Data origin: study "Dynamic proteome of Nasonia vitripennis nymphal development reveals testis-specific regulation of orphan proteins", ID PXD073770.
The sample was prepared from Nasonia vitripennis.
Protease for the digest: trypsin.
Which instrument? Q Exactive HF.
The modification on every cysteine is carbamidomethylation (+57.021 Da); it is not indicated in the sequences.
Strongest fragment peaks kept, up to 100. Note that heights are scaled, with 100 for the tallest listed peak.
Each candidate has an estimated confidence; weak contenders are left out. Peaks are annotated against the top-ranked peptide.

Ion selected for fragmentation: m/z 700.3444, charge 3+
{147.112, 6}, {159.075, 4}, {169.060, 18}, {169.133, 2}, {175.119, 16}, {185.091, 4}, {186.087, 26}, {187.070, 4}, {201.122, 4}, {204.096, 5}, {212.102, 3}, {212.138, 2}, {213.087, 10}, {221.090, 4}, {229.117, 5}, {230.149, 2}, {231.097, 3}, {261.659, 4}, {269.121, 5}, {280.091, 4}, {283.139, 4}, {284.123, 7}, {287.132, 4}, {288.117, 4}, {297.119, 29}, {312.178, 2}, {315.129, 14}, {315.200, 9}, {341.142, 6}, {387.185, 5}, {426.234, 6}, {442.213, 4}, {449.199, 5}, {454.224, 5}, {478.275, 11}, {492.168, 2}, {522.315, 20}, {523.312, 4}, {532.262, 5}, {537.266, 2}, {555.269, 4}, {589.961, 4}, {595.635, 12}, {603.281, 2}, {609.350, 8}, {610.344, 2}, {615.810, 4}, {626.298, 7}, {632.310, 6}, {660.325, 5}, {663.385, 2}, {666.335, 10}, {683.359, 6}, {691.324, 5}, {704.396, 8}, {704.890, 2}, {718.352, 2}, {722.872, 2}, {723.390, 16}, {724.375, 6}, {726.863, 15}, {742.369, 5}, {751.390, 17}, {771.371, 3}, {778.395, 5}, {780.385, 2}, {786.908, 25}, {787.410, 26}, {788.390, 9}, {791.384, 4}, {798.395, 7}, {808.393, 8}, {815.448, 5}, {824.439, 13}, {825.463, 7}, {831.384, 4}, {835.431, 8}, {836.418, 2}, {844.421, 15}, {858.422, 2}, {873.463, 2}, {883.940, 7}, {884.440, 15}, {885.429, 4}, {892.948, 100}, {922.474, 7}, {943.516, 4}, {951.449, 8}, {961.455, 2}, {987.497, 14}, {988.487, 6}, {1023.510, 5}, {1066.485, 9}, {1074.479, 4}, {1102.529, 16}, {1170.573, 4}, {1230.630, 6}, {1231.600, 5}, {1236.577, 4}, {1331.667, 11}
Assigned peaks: 175.119 = y(1) +R, 312.178 = y(2) +H, 522.315 = y(4) +PL, 261.659 = y(4)++, 609.350 = y(5) +S, 723.390 = y(6) +N, 824.439 = y(7) +T, 987.497 = y(8) +Y, 1102.529 = y(9) +D, 1230.630 = y(10) +K, 615.810 = y(10)++, 1331.667 = y(11) +T, 666.335 = y(11)++, 722.872 = y(12)++ +L, 751.390 = y(13)++ +G, 786.908 = y(14)++ +A, 844.421 = y(15)++ +D, 892.948 = y(16)++ +P, 595.635 = y(16)+++, 187.070 = b(2) +EG, 315.129 = b(3) +Q, 778.395 = y(14)-NH3++, 835.431 = y(15)-H2O++, 883.940 = y(16)-H2O++, 884.440 = y(16)-NH3++, 169.060 = b(2)-H2O, 297.119 = b(3)-H2O, 885.429 = b(17)-H2O++, 159.075 = a(2), 287.132 = a(3), 185.091 = internal SP, 186.087 = internal GQ, 212.138 = internal TK-H2O, 213.087 = internal PD, 230.149 = internal TK, 283.139 = internal GQP, 284.123 = internal PDA, 341.142 = internal QPD, 787.410 = y(14)++ isotope
Ranking: {"EGQPDAGLTKDYTNSPLHR": "almost certain"}
Elemental formula: C89H139N27O32 | Error: +1.6 ppm | Bond coverage: 16 of 18 | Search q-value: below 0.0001 | Measured neutral mass: 2098.011 Da